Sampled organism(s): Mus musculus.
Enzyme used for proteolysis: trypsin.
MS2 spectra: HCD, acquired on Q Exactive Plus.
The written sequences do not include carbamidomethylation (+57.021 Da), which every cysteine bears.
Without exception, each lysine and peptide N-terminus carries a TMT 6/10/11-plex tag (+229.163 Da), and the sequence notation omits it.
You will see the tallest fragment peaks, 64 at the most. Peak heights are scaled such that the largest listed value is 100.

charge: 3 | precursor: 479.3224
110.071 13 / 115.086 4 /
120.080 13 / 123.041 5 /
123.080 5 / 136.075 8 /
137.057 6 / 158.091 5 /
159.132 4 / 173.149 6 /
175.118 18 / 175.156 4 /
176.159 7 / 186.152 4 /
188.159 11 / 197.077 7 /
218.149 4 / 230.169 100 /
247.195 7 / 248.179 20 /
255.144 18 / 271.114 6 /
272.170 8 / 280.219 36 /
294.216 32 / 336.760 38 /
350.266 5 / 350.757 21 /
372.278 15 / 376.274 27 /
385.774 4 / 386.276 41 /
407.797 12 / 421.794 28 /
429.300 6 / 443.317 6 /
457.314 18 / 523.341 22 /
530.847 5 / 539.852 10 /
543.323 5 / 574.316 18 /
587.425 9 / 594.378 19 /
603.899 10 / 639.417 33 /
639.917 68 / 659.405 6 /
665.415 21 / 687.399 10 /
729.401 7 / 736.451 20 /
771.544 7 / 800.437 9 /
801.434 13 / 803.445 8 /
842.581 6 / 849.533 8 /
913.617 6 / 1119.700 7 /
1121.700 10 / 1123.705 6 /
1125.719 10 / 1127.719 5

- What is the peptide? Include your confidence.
  KIAAAFK (confidence 99%)

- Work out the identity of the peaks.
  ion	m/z
y1	376.274
y2	523.341
y3	594.378
y4	665.415
y5	736.451
y6	849.533
b1	587.425
b1^2	294.216
b2^2	350.757
b3	771.544
b3^2	386.276
b4	842.581
b4^2	421.794
b5	913.617
b5^2	457.314
b6^2	530.847
immonium F	120.080
intact tag	230.169

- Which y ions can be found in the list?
  y1, y2, y3, y4, y5 and y6.